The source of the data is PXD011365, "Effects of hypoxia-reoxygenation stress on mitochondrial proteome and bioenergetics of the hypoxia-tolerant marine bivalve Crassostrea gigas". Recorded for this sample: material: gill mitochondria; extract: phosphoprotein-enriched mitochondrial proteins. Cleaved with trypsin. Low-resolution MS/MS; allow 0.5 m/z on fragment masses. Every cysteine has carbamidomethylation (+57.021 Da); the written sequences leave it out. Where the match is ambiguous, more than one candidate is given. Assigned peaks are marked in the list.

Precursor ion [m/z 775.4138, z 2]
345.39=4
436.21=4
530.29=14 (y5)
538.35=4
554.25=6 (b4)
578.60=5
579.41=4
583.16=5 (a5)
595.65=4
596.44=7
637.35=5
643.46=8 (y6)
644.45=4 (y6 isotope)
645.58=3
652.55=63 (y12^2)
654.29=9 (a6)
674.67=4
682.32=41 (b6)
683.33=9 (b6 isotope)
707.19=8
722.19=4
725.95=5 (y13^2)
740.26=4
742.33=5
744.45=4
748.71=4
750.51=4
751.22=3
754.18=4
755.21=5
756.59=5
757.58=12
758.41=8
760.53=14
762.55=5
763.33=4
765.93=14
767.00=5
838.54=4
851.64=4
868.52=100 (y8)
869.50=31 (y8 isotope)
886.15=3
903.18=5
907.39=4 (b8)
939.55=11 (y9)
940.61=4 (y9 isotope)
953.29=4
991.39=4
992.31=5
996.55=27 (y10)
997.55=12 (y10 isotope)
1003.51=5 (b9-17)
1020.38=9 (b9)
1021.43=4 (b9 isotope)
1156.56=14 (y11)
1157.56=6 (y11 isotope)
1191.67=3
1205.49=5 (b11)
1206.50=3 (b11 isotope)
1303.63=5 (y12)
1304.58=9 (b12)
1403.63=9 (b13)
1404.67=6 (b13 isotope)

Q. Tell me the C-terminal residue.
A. Lysine, K.

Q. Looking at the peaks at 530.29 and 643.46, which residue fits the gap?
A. The match is leucine or isoleucine (L/I): gap 113.17, residue mass 113.08.

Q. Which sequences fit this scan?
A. {"VFFCGAPQLGQVVK": "very strong"}

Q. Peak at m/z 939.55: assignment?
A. At m/z 939.55: y9, corresponding to the last 9 residues (APQLGQVVK), charge 1+.